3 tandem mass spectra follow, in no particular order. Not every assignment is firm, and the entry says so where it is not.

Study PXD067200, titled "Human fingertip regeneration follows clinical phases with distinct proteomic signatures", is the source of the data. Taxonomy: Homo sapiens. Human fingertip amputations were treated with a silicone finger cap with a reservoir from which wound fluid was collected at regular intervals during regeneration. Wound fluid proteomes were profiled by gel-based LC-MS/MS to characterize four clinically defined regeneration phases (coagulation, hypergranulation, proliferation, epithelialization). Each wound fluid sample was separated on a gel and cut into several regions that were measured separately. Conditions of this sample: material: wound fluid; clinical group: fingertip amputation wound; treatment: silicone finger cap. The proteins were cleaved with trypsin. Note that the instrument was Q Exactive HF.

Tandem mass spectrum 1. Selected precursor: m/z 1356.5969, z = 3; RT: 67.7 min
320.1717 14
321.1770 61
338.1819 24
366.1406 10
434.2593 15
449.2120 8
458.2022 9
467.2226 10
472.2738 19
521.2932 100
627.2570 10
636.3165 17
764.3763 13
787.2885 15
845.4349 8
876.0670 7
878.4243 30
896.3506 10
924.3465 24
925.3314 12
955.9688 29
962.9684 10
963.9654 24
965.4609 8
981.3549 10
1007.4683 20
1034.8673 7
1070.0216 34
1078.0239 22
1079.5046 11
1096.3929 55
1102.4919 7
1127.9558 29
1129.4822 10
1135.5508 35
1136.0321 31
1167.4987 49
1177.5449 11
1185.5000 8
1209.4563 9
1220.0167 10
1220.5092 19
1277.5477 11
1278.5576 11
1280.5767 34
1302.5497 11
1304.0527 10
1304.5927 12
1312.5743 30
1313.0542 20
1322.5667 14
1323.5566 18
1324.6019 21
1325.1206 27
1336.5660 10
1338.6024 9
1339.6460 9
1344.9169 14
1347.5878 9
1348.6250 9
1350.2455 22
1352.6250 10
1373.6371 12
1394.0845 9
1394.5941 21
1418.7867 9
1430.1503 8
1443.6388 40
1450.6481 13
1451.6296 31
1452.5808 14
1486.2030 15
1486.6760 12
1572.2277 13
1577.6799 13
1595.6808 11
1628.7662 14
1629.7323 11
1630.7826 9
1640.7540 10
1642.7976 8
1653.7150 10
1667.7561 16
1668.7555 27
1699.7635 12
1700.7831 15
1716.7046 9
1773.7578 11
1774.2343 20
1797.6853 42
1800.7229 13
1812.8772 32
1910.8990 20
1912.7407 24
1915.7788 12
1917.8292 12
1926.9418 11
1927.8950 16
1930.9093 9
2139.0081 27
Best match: VHTEC[Carbamidomethyl]C[Carbamidomethyl]HGDLLEC[Carbamidomethyl]ADDRADLAK[Carboxymethyl]YIC[Carbamidomethyl]ENQDSISSK, 0.75
Fragment assignments: y3 = 321.1770, y4 = 434.2593, y5 = 521.2932, y6 = 636.3165, y7 = 764.3763, y8 = 878.4243, y9 = 1007.4683, y10 = 1167.4987, y11 = 1280.5767, y12 = 1443.6388, y13 = 1629.7323, y14 = 1700.7831, y19 2+ = 1136.0321, y24 2+ = 1430.1503, y25 2+ = 1486.6760, y33 3+ = 1323.5566, b3 = 338.1819, b4 = 467.2226, b5 = 627.2570, b6 = 787.2885, b7 = 924.3465, b8 = 981.3549, b9 = 1096.3929, b10 = 1209.4563, b11 = 1322.5667, b12 = 1451.6296, b15 = 1797.6853, b16 = 1912.7407, b19 2+ = 1127.9558, b21 2+ = 1220.0167, b22 2+ = 1313.0542, b23 2+ = 1394.5941, b26 2+ = 1595.6808, b28 2+ = 1716.7046, b29 2+ = 1774.2343, b32 2+ = 1917.8292, y16-H2O = 1910.8990, y18-NH3 = 2139.0081, y18-NH3 2+ = 1070.0216, b3-H2O = 320.1717, b4-H2O = 449.2120, b22-H2O 2+ = 1304.0527, a7 = 896.3506, int ADDR = 458.2022, b21 2+ M+1 = 1220.5092

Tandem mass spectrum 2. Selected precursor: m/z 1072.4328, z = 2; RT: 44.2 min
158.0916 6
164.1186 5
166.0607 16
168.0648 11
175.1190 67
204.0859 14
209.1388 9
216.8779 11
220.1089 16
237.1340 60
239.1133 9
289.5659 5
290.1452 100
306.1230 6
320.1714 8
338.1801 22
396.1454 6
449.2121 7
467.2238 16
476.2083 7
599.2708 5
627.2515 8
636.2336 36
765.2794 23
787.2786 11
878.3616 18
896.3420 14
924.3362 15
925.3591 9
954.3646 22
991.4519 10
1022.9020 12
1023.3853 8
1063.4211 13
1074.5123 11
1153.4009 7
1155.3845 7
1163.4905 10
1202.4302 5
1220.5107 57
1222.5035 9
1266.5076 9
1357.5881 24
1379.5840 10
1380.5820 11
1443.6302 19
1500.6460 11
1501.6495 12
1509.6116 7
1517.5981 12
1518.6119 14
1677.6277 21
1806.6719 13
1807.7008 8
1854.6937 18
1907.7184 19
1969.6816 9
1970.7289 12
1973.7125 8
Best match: VHTEC[Carbamidomethyl]C[Carbamidomethyl]HGD[Carbamidomethyl]LLEC[Carbamidomethyl]ADDR, 0.90
Fragment assignments: y1 = 175.1190, y2 = 290.1452, y4 = 476.2083, y5 = 636.2336, y6 = 765.2794, y7 = 878.3616, y8 = 991.4519, y9 = 1163.4905, y10 = 1220.5107, y11 = 1357.5881, y12 = 1517.5981, y13 = 1677.6277, y14 = 1806.6719, y15 = 1907.7184, y15 2+ = 954.3646, y16 2+ = 1022.9020, b2 = 237.1340, b3 = 338.1801, b4 = 467.2238, b5 = 627.2515, b6 = 787.2786, b7 = 924.3362, b9 = 1153.4009, b10 = 1266.5076, b11 = 1379.5840, b15 = 1854.6937, y1-NH3 = 158.0916, b3-H2O = 320.1714, b4-H2O = 449.2121, a2 = 209.1388, a7 = 896.3420, precursor-H2O 2+ = 1063.4211, int HT = 239.1133, b11 M+1 = 1380.5820, y12 M+1 = 1518.6119

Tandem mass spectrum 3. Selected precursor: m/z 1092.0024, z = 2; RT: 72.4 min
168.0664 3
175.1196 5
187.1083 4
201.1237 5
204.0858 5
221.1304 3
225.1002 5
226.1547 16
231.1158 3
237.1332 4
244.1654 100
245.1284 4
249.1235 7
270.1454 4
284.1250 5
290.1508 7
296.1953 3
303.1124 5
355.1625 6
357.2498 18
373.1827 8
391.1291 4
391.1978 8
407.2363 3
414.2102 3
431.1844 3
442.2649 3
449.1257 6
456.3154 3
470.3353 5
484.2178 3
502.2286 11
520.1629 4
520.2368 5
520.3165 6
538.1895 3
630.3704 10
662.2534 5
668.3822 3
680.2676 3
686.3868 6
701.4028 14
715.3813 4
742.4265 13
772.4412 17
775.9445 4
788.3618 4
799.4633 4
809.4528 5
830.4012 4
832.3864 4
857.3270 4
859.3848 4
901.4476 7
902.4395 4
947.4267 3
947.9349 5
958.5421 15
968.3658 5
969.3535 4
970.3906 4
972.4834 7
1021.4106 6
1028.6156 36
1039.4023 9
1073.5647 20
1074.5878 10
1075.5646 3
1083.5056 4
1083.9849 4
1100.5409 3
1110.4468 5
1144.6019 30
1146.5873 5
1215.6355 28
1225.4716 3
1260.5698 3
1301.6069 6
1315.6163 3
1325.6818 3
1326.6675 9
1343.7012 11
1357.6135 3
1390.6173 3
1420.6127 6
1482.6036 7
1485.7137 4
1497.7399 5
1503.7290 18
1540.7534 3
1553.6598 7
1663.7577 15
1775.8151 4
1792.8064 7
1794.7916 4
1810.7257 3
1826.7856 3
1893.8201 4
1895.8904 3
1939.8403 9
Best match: AAFTEC[Carbamidomethyl]C[Carbamidomethyl]QAADK[Carboxymethyl]AAC[Carbamidomethyl]LLPK, 0.75
Fragment assignments: y2 = 244.1654, y3 = 357.2498, y4 = 470.3353, y5 = 630.3704, y6 = 701.4028, y7 = 772.4412, y8 = 958.5421, y9 = 1073.5647, y10 = 1144.6019, y11 = 1215.6355, y12 = 1343.7012, y13 = 1503.7290, y14 = 1663.7577, y14 2+ = 832.3864, y15 = 1792.8064, y16 = 1893.8201, y16 2+ = 947.4267, b3 = 290.1508, b4 = 391.1978, b5 = 520.2368, b6 = 680.2676, b8 = 968.3658, b9 = 1039.4023, b10 = 1110.4468, b11 = 1225.4716, b13 = 1482.6036, b14 = 1553.6598, b15 2+ = 857.3270, b16 = 1826.7856, b17 = 1939.8403, y2-H2O = 226.1547, y12-H2O = 1325.6818, y12-NH3 = 1326.6675, y13-H2O = 1485.7137, b4-H2O = 373.1827, b5-H2O = 502.2286, b6-H2O = 662.2534, precursor-NH3 2+ = 1083.5056, int FT-CO = 221.1304, int FT = 249.1235, int AAC[Carbamidomethyl] = 303.1124, int TEC[Carbamidomethyl] = 391.1291, int C[Carbamidomethyl]C[Carbamidomethyl]Q = 449.1257, int C[Carbamidomethyl]C[Carbamidomethyl]QA = 520.1629, y16 2+ M+1 = 947.9349